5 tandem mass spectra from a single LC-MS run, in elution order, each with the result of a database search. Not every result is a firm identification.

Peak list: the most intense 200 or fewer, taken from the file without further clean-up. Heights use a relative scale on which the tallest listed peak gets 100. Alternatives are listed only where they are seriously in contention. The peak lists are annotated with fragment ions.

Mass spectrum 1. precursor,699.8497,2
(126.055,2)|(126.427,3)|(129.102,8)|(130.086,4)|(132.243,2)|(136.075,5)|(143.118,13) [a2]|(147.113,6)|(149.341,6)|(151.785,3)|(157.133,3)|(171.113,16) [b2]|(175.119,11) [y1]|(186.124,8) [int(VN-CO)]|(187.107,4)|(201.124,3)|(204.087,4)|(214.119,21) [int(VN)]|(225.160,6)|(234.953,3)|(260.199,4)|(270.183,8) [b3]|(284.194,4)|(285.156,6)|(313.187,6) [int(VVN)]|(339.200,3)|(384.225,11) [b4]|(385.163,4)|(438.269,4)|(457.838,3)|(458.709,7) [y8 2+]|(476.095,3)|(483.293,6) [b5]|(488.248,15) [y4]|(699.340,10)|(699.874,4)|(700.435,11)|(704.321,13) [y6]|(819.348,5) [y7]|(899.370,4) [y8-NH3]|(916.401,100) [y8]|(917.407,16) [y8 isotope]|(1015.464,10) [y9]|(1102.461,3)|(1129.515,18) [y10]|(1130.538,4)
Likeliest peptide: AVVNVPDTN(deam)SPER, probability 0.98

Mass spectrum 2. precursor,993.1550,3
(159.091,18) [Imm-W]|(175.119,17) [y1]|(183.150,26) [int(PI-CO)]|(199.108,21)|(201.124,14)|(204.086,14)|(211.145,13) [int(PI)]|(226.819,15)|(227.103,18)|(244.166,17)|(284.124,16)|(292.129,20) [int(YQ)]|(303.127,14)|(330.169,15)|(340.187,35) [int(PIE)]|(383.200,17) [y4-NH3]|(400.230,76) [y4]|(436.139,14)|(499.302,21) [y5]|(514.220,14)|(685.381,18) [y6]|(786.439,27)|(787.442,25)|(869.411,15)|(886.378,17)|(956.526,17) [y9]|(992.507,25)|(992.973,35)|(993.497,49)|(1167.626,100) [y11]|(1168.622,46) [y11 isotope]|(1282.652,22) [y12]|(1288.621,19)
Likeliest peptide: DDGGSPIEYYQVEKLDPNTGLWVPAGR as its M+1 isotope, probability 0.90

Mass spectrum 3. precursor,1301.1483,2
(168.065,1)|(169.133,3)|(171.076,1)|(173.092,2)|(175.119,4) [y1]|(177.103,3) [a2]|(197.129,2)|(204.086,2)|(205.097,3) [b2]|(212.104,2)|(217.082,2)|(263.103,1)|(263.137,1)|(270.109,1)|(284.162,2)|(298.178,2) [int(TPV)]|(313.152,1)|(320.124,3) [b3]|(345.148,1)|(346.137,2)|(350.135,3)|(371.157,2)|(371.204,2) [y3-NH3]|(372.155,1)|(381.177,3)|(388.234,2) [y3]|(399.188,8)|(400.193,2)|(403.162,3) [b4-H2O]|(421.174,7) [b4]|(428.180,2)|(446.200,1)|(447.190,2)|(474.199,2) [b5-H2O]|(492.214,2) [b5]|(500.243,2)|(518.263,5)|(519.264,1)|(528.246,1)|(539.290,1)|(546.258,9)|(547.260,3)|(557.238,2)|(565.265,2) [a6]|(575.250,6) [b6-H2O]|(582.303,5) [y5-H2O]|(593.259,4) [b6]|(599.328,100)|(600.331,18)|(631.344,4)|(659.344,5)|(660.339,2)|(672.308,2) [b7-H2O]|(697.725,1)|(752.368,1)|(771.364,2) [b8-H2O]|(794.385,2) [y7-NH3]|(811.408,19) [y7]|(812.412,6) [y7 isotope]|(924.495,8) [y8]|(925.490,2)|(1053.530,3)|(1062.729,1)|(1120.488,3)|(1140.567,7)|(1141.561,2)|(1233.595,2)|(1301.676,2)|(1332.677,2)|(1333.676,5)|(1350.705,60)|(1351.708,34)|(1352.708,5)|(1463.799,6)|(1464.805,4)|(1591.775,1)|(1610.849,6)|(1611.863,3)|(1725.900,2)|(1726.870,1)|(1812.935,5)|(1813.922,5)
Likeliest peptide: GFDTATPVGDFIPKDDIPNPDNVR as its M+1 isotope, probability 0.90

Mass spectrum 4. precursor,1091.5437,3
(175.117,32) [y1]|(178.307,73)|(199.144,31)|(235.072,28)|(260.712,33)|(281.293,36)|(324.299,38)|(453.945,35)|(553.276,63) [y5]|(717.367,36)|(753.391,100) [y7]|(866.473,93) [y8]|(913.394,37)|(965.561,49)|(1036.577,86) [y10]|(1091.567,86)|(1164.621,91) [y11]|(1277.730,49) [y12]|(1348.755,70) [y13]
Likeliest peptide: MTQIMFETFTMPAMYVAIQAVLSLYASGR as its M+2 isotope, probability 0.50; M(ox)TQIMFETFSMPAMYVAIQAVLSLYASGR, probability 0.35
Another sequence also explains some of the peaks.

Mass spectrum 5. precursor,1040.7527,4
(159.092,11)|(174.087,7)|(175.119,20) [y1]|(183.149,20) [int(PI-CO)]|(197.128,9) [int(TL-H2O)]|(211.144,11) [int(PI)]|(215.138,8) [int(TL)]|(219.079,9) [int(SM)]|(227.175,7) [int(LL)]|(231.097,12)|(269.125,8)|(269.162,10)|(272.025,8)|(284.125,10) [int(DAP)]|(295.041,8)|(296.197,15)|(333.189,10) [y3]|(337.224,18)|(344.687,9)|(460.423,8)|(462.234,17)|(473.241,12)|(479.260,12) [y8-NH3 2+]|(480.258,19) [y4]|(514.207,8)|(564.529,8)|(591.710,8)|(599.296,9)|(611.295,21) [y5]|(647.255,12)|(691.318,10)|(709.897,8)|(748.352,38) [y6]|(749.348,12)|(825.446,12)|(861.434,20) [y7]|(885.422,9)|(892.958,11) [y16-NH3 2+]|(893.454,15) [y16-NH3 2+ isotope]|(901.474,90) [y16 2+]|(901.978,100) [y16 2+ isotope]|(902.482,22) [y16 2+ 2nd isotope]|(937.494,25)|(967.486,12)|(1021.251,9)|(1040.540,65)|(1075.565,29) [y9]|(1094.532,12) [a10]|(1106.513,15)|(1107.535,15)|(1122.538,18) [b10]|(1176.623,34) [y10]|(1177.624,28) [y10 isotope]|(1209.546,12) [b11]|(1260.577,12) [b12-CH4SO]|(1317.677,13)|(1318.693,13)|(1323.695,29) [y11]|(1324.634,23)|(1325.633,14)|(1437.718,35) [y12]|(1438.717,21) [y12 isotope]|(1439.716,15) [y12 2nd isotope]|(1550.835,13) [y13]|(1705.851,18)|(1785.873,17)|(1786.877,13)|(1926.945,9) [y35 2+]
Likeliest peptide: GTFDEIGRM(ox)VSDSELDSMLADAPGPINFTTLLHMFASR as its M+2 isotope, probability 0.65; GTFDEIGRMVSDSELDSM(ox)LADAPGPINFTTLLHMFASR as its M+2 isotope, probability 0.20
Localization is not certain.

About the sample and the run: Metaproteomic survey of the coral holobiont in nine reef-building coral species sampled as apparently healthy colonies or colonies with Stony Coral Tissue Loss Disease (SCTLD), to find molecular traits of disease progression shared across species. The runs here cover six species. Coral skeleton with tissue was lysed in 5% SDS by brushing and tip sonication, then reduced (DTT), alkylated (CAA) and trypsin-digested on micro S-traps; label-free bottom-up LC-MS/MS on an Orbitrap Fusion Lumos. Protein cleavage by trypsin. Note that the instrument was Orbitrap Fusion Lumos.